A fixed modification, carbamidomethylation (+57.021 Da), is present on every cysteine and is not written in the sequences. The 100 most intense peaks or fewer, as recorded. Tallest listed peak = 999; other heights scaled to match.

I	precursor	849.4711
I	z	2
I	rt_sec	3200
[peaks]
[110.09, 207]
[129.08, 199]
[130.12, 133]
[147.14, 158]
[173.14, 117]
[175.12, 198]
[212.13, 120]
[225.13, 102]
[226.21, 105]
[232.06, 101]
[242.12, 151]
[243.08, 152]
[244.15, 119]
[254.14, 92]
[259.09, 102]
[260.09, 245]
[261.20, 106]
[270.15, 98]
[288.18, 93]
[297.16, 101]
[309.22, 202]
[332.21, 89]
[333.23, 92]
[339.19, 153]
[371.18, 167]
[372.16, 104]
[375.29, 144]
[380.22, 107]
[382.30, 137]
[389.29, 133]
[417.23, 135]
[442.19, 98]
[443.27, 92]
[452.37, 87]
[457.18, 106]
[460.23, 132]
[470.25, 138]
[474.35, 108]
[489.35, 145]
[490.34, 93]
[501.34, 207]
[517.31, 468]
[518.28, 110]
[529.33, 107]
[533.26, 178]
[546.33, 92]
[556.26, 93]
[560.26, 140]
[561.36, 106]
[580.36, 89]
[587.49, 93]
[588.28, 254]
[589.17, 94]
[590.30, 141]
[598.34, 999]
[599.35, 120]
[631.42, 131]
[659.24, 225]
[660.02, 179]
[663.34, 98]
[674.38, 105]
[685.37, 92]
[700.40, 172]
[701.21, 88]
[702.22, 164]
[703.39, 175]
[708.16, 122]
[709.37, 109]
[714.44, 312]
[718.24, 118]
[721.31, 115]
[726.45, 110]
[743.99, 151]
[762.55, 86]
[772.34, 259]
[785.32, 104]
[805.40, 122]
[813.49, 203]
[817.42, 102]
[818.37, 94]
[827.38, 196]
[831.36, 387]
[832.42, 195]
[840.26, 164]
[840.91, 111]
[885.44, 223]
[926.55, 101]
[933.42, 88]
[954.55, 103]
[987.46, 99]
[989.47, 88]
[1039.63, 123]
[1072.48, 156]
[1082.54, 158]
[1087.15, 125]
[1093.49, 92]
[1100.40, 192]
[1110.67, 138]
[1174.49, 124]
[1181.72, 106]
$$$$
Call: [Delta:H(2)C(2)]-GGAPAHAALLSQPPGSLK
Confidence: good, 85%
Other possibilities: none close
Precursor error: +0.9 ppm | Cleavages seen: 13 of 17 | Neutral mass: 1696.928 Da | Stretches of unproven order: G1-A3, P14-S16
Fragment assignments: 147.14: y1 +K; 260.09: y2 +L; 501.34: y5 +PGS; 598.34: y6 +P; 726.45: y7 +Q; 813.49: y8 +S; 926.55: y9 +L; 1039.63: y10 +L; 1110.67: y11 +A; 1181.72: y12 +A; 212.13: b3 +[Delta:H(2)C(2)]-GGA; 309.22: b4 +P; 380.22: b5 +A; 517.31: b6 +H; 588.28: b7 +A; 659.24: b8 +A; 772.34: b9 +L; 885.44: b10 +L; 129.08: y1-18; 242.12: y2-18; 954.55: b11-18; 1082.54: b12-18; 560.26: a7; 110.09: imm(H); 518.28: b6+i; 589.17: b7+i; 599.35: y6+i

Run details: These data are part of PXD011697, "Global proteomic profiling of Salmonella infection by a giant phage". Derived from Salmonella phage SPN3US. Conditions of this sample: material: cells; medium: M9CA medium with glucose. The peptides come from proteins digested with trypsin. The mass spectrometer used for acquisition was Orbitrap Fusion Lumos. Fragment m/z values are accurate only to about 0.5.